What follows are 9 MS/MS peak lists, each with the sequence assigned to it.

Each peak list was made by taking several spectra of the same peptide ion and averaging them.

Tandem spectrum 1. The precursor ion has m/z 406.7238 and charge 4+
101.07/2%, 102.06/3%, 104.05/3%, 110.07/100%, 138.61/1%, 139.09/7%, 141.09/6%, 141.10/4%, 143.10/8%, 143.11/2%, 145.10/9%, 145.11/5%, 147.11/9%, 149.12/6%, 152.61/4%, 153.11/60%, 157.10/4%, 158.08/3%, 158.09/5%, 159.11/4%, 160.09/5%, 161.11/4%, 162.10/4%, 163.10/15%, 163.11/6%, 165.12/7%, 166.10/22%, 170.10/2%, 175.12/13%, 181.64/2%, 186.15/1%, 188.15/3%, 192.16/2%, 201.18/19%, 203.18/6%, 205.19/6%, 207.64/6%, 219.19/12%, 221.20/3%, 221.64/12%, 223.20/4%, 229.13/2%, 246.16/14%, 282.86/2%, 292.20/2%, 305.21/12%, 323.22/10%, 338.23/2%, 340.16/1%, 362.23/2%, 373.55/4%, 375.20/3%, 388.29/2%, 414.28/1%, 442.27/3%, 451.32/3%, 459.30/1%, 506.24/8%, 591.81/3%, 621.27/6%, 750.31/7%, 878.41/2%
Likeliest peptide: (itraq8)-HK(itraq8)EDMEAR, almost certain
Modified residues: an iTRAQ 8-plex tag on the N-terminus and an iTRAQ 8-plex tag on K2 | Formula: C54[13C]14H114N20[15N]2O21S | Protein's organism: Escherichia coli | Order not fixed by the main ion series: none
Ion assignments: 175.12 is y1, 246.16 is y2, 375.20 is y3, 506.24 is y4, 621.27 is y5, 750.31 is y6, 591.81 is y7 2+, 442.27 is b1, 221.64 is b1 2+, 292.20 is b2 3+, 373.55 is b4 3+, 158.09 is y1-NH3, 229.13 is y2-NH3, 414.28 is a1, 102.06 is imm. E, 104.05 is imm. M, 110.07 is imm. H, 305.21 is intact tag

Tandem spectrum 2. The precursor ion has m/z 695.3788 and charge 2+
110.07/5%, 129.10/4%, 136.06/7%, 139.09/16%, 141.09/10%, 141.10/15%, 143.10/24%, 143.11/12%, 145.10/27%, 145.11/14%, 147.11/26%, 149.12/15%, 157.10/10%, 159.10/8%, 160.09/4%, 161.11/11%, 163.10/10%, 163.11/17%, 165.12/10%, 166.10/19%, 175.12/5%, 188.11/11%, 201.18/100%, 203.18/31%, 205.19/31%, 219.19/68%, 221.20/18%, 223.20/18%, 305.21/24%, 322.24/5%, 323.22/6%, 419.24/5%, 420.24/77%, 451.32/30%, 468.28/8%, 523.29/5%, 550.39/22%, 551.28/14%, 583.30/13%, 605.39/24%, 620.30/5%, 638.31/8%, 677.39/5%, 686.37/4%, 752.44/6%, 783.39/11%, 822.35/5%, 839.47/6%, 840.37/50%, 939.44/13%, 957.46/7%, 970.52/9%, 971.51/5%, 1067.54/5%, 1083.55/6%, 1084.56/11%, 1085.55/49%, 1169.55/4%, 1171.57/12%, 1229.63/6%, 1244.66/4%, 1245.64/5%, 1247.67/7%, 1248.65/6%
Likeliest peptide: (itraq8)-DMSSDVK(itraq8), almost certain
Modified residues: an iTRAQ 8-plex tag on the N-terminus and an iTRAQ 8-plex tag on K7 | Formula: C44[13C]14H100N14[15N]2O20S | Protein's organism: Escherichia coli | Order not fixed by the main ion series: S4-D5
Ion assignments: 451.32 is y1, 550.39 is y2, 752.44 is y4, 839.47 is y5, 970.52 is y6, 420.24 is b1, 551.28 is b2, 638.31 is b3, 840.37 is b5, 939.44 is b6, 620.30 is b3-H2O, 822.35 is b5-H2O, 523.29 is a2, 686.37 is p-H2O 2+, 305.21 is intact tag, 971.51 is y6 isotope

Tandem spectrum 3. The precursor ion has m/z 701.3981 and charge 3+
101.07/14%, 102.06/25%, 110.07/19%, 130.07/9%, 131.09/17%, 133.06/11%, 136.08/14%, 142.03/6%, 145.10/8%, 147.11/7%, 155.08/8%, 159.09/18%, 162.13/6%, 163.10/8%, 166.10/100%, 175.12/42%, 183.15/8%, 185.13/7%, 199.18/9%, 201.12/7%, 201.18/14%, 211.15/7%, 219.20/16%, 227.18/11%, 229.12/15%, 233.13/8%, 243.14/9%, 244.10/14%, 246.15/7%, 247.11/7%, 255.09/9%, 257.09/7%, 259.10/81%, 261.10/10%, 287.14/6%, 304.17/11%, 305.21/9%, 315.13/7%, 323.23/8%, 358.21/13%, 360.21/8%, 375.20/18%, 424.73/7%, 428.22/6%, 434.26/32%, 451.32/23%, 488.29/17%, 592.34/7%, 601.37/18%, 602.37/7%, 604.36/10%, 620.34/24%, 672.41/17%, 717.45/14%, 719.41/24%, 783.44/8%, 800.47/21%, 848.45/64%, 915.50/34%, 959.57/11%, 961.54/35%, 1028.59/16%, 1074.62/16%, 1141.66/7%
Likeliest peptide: (itraq8)-EWVELLLDQALLAER, almost certain
Modified residues: an iTRAQ 8-plex tag on the N-terminus | Formula: C89[13C]7H156N23[15N]O28 | Protein's organism: Escherichia coli | Order not fixed by the main ion series: none
Ion assignments: 175.12 is y1, 304.17 is y2, 375.20 is y3, 488.29 is y4, 601.37 is y5, 672.41 is y6, 800.47 is y7, 915.50 is y8, 1028.59 is y9, 1141.66 is y10, 434.26 is b1, 620.34 is b2, 719.41 is b3, 848.45 is b4, 961.54 is b5, 1074.62 is b6, 287.14 is y2-NH3, 783.44 is y7-NH3, 592.34 is a2, 185.13 is int. AL, 199.18 is int. LL-CO, 201.12 is int. VE-CO, 227.18 is int. LL, 229.12 is int. VE, 243.14 is int. EL, 244.10 is int. DQ, 315.13 is int. DQA, 428.22 is int. LDQA, 101.07 is imm. Q, 102.06 is imm. E, 159.09 is imm. W, 305.21 is intact tag, 602.37 is y5 isotope

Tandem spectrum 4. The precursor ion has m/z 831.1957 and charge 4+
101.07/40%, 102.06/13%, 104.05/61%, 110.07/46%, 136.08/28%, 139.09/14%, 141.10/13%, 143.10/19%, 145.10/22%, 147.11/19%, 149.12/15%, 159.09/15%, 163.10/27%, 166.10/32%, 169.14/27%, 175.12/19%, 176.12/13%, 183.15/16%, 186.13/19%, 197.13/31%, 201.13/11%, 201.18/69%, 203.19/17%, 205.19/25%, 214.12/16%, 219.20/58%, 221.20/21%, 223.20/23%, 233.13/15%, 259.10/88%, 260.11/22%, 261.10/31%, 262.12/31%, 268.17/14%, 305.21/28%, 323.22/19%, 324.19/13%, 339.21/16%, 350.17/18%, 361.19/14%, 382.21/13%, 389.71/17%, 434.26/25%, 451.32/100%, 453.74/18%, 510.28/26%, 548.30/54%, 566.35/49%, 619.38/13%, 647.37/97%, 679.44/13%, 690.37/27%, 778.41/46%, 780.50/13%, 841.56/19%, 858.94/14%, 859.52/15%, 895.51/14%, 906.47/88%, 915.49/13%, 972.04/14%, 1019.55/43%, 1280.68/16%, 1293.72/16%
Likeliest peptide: (itraq8)-ENVMQLFNVLLGDNHGLDIDTLDK(itraq8), almost certain
Modified residues: an iTRAQ 8-plex tag on the N-terminus and an iTRAQ 8-plex tag on K24 | Formula: C132[13C]14H237N37[15N]2O46S | Protein's organism: Escherichia coli | Order not fixed by the main ion series: F7-N8, G12-H15, G16-I19, D20-T21
Ion assignments: 451.32 is y1, 566.35 is y2, 679.44 is y3, 895.51 is y5, 1293.72 is y9, 858.94 is y13 2+, 915.49 is y14 2+, 972.04 is y15 2+, 434.26 is b1, 548.30 is b2, 647.37 is b3, 778.41 is b4, 906.47 is b5, 1019.55 is b6, 1280.68 is b8, 619.38 is a3, 186.13 is int. NV-CO, 214.12 is int. NV, 260.11 is int. MQ, 262.12 is int. FN, 361.19 is int. FNV, 101.07 is imm. Q, 102.06 is imm. E, 104.05 is imm. M, 110.07 is imm. H, 305.21 is intact tag

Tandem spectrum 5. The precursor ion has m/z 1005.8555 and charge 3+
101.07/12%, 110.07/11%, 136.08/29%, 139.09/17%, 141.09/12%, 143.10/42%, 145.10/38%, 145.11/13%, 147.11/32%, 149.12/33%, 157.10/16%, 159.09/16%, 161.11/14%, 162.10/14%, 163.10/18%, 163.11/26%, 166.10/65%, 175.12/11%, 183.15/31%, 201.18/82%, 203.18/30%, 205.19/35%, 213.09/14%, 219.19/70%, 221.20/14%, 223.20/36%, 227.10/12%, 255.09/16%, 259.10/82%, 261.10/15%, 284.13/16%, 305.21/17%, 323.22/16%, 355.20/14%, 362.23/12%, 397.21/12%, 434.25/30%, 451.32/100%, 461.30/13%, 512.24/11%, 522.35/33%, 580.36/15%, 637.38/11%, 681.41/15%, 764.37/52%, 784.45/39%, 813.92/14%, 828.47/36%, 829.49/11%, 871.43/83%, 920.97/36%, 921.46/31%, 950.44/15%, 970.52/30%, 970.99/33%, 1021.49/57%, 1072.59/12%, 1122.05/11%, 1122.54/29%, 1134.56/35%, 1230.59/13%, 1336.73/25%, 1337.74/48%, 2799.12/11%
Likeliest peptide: (itraq8)-ESGADWAINNSQTPLGEIFTEK(itraq8), highly likely
Modified residues: an iTRAQ 8-plex tag on the N-terminus and an iTRAQ 8-plex tag on K22 | Formula: C119[13C]14H207N33[15N]2O44 | Protein's organism: Escherichia coli | Order not fixed by the main ion series: S2-D5, N9-T13, P14-I18
Ion assignments: 451.32 is y1, 580.36 is y2, 681.41 is y3, 828.47 is y4, 1337.74 is y9, 434.25 is b1, 764.37 is b5, 950.44 is b6, 1021.49 is b7, 1134.56 is b8, 1230.59 is b9-H2O, 397.21 is int. PLGE, 101.07 is imm. Q, 159.09 is imm. W, 305.21 is intact tag, 829.49 is y4 isotope

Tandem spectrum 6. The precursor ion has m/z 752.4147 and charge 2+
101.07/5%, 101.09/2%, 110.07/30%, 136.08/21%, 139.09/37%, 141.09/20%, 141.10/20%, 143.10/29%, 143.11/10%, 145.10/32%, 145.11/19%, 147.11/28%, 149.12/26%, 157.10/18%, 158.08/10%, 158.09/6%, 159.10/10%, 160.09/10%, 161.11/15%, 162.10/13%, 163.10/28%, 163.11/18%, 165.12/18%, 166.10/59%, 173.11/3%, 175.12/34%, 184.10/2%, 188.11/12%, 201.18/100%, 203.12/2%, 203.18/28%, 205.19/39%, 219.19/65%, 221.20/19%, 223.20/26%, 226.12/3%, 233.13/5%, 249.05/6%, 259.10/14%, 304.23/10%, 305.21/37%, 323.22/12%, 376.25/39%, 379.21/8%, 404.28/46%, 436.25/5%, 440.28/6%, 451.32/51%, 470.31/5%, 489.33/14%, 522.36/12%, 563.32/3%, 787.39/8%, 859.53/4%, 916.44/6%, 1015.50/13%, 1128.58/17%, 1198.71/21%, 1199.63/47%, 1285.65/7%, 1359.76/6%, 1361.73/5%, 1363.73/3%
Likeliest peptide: (itraq8)-AIVEAAHEFGR, highly likely
Modified residues: an iTRAQ 8-plex tag on the N-terminus | Formula: C60[13C]7H106N19[15N]O19 | Protein's organism: Escherichia coli | Order not fixed by the main ion series: H7-E8, F9-G10
Ion assignments: 175.12 is y1, 379.21 is y3, 787.39 is y7, 916.44 is y8, 1015.50 is y9, 1128.58 is y10, 376.25 is b1, 489.33 is b2, 859.53 is b6, 563.32 is b8 2+, 158.09 is y1-NH3, 110.07 is imm. H, 305.21 is intact tag

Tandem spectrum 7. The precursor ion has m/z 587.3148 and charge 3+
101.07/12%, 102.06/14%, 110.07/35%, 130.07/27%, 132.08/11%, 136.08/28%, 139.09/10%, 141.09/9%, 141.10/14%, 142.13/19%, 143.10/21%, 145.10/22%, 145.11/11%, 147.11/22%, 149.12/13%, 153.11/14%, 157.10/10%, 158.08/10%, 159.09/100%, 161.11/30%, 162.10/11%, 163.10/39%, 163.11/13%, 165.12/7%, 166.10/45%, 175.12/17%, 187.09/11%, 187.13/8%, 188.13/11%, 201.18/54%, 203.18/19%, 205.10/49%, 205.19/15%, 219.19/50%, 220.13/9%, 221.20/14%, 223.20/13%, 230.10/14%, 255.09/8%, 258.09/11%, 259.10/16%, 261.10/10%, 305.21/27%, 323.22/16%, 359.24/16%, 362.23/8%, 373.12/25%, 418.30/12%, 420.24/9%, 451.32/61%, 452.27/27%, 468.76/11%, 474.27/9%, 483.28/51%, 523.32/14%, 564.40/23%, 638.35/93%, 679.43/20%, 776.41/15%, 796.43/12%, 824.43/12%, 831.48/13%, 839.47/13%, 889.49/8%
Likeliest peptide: (itraq8)-FADWPC(cam)DLK(itraq8), almost certain
Modified residues: an iTRAQ 8-plex tag on the N-terminus, carbamidomethylation on C6 and an iTRAQ 8-plex tag on K9 | Formula: C67[13C]14H122N18[15N]2O21S | Protein's organism: Escherichia coli | Order not fixed by the main ion series: none
Ion assignments: 451.32 is y1, 564.40 is y2, 679.43 is y3, 839.47 is y4, 420.24 is y4 2+, 468.76 is y5 2+, 452.27 is b1, 523.32 is b2, 638.35 is b3, 824.43 is b4, 796.43 is a4, 373.12 is int. PC(cam)D, 159.09 is imm. W, 305.21 is intact tag

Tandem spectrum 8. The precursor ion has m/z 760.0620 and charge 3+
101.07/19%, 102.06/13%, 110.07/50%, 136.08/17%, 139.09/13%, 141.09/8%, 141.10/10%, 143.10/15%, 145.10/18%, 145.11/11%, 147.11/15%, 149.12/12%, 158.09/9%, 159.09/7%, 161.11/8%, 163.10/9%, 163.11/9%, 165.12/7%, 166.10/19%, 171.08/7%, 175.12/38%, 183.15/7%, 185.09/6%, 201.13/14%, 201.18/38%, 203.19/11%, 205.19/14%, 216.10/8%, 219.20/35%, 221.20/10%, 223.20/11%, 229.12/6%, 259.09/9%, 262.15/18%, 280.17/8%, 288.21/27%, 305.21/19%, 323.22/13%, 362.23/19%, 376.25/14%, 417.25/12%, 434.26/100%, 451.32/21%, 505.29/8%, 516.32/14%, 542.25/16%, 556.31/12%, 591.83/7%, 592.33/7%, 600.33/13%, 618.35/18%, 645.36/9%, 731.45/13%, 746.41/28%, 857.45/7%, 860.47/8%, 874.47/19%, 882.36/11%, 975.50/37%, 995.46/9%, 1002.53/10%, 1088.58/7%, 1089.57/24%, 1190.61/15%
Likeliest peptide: (itraq8)-EPSLEDLTSQQTEVELR, almost certain
Modified residues: an iTRAQ 8-plex tag on the N-terminus | Formula: C89[13C]7H160N25[15N]O37 | Protein's organism: Escherichia coli | Order not fixed by the main ion series: P2-S3, L4-E5
Ion assignments: 175.12 is y1, 288.21 is y2, 417.25 is y3, 516.32 is y4, 645.36 is y5, 746.41 is y6, 874.47 is y7, 1002.53 is y8, 1089.57 is y9, 1190.61 is y10, 434.26 is b1, 618.35 is b3, 860.47 is b5, 975.50 is b6, 1088.58 is b7, 158.09 is y1-NH3, 857.45 is y7-NH3, 600.33 is b3-H2O, 542.25 is int. PSLED, 101.07 is imm. Q, 102.06 is imm. E, 305.21 is intact tag

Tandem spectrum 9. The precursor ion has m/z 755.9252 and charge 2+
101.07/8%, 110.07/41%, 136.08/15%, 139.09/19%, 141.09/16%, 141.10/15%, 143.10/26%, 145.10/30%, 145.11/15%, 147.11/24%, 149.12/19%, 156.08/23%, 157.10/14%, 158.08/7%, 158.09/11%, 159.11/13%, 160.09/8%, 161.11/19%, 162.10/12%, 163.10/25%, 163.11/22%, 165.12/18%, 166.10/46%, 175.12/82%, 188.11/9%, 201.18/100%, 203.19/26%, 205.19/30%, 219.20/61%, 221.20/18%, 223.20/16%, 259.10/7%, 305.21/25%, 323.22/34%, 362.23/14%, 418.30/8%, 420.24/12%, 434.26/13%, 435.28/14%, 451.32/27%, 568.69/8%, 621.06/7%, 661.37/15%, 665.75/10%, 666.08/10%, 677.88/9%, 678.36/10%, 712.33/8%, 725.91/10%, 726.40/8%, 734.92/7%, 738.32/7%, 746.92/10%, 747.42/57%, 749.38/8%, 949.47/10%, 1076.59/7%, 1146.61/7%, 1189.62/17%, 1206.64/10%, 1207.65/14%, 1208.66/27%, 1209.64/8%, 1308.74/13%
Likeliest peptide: (itraq8)-GGQFRPEFLR, highly likely
Modified residues: an iTRAQ 8-plex tag on the N-terminus | Formula: C62[13C]7H107N20[15N]O17 | Protein's organism: Escherichia coli | Order not fixed by the main ion series: G2-R5, P6-E7, F8-L9
Ion assignments: 175.12 is y1, 435.28 is y3, 661.37 is y5, 362.23 is b1, 1076.59 is b7, 158.09 is y1-NH3, 1206.64 is b8-NH3, 746.92 is p-H2O 2+, 747.42 is p-NH3 2+, 101.07 is imm. Q, 305.21 is intact tag, 1207.65 is b8-NH3 isotope

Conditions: This sample is of Escherichia coli origin. Spectra were acquired by HCD fragmentation.